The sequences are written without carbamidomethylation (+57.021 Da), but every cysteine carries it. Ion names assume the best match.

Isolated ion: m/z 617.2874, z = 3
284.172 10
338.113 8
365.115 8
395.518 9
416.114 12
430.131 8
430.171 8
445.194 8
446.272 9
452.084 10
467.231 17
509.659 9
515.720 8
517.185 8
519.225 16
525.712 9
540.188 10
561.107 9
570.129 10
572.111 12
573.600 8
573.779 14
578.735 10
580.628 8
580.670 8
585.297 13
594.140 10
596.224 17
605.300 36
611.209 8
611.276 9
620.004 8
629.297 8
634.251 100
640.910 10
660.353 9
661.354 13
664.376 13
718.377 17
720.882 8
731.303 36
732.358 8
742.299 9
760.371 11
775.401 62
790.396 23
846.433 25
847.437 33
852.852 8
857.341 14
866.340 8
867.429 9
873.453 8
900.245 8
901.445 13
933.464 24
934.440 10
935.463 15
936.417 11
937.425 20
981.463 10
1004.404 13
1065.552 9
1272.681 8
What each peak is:
y2	284.172
y5	605.300
y6	718.377
y7	775.401
y8	846.433
y9	933.464
y9²⁺	467.231
b5	519.225
b6	634.251
b7	731.303
b9	1004.404
precursor-H2O³⁺	611.276
Ranked matches:
- (-18.01)-EAAHQDPWSAGLSSFHK (0.70)
Precursor neutral mass: 1848.840 Da

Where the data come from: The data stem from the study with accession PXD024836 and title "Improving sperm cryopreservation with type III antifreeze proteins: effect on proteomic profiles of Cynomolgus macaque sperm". The sample: organism: Macaca fascicularis; material: sperm. Protease for the digest: trypsin. Run on timsTOF Pro.